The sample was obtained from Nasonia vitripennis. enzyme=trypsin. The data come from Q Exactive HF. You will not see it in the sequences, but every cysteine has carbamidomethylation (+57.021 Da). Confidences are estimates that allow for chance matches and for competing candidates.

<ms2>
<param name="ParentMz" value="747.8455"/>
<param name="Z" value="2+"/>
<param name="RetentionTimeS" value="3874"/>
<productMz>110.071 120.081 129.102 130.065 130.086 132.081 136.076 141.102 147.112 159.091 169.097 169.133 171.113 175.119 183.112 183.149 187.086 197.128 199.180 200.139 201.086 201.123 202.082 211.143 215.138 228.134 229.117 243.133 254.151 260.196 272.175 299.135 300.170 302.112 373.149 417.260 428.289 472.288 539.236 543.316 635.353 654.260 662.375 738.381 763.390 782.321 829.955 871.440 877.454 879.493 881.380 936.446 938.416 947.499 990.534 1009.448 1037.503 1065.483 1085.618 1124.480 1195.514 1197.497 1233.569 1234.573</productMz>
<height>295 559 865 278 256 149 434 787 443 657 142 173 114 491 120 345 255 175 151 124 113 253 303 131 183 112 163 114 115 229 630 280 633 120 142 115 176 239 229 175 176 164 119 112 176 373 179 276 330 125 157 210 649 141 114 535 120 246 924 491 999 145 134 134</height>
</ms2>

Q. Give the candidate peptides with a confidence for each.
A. LWADAGVQDCFGR
Probability correct: 0.99

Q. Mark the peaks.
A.
175.119  y1
539.236  y4
654.260  y5
782.321  y6
881.380  y7
938.416  y8
1009.448  y9
1124.480  y10
1195.514  y11
300.170  b2
272.175  a2
228.134  AGV internal
373.149  WAD internal
120.081  Imm-F
159.091  Imm-W

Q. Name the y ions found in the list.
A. y1, y4, y5, y6, y7, y8, y9, y10 and y11.

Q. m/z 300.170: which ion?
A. m/z 300.170 is assigned as b2, that is, the first 2 residues (LW), charge 1+.

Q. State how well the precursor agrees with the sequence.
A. Error +2.9 ppm vs. calculated m/z 747.8434.